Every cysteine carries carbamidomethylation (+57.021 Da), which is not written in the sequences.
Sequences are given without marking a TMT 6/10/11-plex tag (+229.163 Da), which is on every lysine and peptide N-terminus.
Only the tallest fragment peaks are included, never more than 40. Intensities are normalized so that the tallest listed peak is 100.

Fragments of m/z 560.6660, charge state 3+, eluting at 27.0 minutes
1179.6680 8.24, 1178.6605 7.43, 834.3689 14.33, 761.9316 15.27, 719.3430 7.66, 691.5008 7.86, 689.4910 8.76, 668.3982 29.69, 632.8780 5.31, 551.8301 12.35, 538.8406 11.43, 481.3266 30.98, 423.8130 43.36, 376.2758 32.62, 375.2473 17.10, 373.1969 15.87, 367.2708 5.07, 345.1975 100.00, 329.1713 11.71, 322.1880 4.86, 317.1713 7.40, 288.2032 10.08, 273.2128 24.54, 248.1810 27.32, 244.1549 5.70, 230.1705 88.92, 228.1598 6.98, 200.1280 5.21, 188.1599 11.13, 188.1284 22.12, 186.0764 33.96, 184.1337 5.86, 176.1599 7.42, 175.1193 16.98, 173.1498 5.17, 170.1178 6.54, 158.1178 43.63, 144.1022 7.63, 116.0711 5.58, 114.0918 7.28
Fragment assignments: 230.1705 intact tag, 345.1975 b1, 367.2708 y2²⁺, 376.2758 y1, 423.8130 y3²⁺, 481.3266 y4²⁺, 538.8406 y5²⁺, 632.8780 y7²⁺, 668.3982 y8²⁺, 719.3430 b5, 834.3689 b6
Ranked matches:
#1 N(+0.98)ATSDDIKK [0.99]
PTMs: deamidation on N1; Calculated monoisotopic mass: 1678.9710 Da; Backbone bonds with an ion: 7 of 8; Organism: Mus musculus; Measured neutral mass: 1678.976 Da; Stretches of unproven order: T3-S4

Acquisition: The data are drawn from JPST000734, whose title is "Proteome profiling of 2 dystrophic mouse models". Organism(s): Mus musculus. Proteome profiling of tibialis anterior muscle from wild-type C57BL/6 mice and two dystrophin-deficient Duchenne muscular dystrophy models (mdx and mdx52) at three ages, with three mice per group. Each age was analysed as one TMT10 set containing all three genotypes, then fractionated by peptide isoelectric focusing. Sample details: strain: C57BL/6 background; material: tibialis anterior muscle; health: mixed: healthy and Duchenne muscular dystrophy models; multiplexed genotypes: wild type, mdx, mdx52 (3 mice each); fraction: IEF fraction 32. Proteins were proteolysed with trypsin. The instrument in this experiment was Q Exactive; ions were fragmented by HCD.